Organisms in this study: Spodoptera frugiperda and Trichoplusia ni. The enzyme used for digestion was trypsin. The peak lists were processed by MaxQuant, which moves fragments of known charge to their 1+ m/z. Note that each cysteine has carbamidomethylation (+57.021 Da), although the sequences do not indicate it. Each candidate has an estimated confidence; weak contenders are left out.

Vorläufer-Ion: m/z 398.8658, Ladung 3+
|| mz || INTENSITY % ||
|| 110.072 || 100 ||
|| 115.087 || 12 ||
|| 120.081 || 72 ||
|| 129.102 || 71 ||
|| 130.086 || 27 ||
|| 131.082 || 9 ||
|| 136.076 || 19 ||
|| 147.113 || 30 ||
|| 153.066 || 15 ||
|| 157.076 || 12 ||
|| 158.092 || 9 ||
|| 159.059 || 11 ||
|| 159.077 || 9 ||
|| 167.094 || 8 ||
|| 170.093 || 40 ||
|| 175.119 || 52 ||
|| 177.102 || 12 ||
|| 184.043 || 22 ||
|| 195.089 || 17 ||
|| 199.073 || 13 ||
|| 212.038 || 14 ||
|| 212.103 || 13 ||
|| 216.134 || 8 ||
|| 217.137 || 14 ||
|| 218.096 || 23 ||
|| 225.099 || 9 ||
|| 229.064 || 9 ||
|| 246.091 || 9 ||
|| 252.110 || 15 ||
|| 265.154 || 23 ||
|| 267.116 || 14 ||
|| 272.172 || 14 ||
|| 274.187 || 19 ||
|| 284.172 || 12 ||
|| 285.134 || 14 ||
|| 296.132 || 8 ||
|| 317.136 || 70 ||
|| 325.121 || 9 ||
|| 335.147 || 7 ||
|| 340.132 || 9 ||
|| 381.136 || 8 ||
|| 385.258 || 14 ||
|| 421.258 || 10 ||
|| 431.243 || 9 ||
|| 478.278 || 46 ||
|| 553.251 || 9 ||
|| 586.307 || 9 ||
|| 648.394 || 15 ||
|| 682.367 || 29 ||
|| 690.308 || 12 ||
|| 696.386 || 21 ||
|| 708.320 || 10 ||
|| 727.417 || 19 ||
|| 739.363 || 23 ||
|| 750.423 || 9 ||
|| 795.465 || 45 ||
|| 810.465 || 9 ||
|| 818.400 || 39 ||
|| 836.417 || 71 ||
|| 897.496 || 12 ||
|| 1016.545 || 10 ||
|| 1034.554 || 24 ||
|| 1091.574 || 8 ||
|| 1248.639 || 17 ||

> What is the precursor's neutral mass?
The m/z less the proton mass (1.00728), all multiplied by 3, is 1193.576 Da.

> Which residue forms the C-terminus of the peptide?
Lysine (K)

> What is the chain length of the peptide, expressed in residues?
Length: 10 residues.

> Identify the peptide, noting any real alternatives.
NMIPNGHFHK - near certain

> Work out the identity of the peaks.
147.113  y1
284.172  y2
431.243  y3
739.363  y6
836.417  y7
246.091  b2
129.102  y1-H2O
130.086  y1-NH3
229.064  b2-NH3
218.096  a2
553.251  internal PNGHF
690.308  internal PNGHFH
110.072  H immonium
120.081  F immonium

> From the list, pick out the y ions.
y1, y2, y3, y6 and y7.

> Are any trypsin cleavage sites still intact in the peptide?
It has none.

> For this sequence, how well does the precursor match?
Compared with the calculated m/z (398.8661), the error amounts to -0.7 ppm.

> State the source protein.
Large ribosomal subunit protein eL13 (RpL13, Q962U1, Spodoptera frugiperda), residues 6 to 15 (other genes whose proteins hold it: 3).